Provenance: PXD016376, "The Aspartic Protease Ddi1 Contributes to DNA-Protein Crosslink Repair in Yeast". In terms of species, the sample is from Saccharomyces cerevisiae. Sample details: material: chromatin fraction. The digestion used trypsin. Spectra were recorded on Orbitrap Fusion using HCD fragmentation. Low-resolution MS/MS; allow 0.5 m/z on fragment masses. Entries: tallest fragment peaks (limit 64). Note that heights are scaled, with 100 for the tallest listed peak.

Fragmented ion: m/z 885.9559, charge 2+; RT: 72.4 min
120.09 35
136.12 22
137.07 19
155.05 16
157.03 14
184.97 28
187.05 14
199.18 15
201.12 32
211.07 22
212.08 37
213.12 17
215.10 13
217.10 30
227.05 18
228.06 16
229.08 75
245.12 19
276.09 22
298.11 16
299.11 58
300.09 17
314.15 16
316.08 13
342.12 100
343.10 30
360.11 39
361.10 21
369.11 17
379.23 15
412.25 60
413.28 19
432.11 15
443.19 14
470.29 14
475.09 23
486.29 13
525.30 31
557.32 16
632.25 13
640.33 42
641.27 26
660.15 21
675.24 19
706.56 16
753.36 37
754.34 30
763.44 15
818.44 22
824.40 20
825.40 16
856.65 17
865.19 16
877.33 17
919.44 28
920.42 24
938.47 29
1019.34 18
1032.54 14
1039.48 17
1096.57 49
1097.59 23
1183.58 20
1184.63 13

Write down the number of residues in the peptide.
A total of 17 residues.

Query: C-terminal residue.
Lysine [K].

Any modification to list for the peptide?
Yes, specifically a heavy SILAC label on K17.

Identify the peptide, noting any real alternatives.
LDLMDSGTNALDILSGK(+8) [0.99]

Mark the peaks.
| m/z | ion |
|---|---|
| 155.05 | y1+ |
| 212.08 | y2+ |
| 299.11 | y3+ |
| 412.25 | y4+ |
| 525.30 | y5+ |
| 640.33 | y6+ |
| 753.36 | y7+ |
| 824.40 | y8+ |
| 938.47 | y9+ |
| 1039.48 | y10+ |
| 1096.57 | y11+ |
| 1183.58 | y12+ |
| 229.08 | b2+ |
| 342.12 | b3+ |
| 675.24 | b6+ |
| 211.07 | b2-H2O+ |
| 201.12 | a2+ |
| 314.15 | a3+ |
| 413.28 | y4+ M+1 |
| 1097.59 | y11+ M+1 |
| 1184.63 | y12+ M+1 |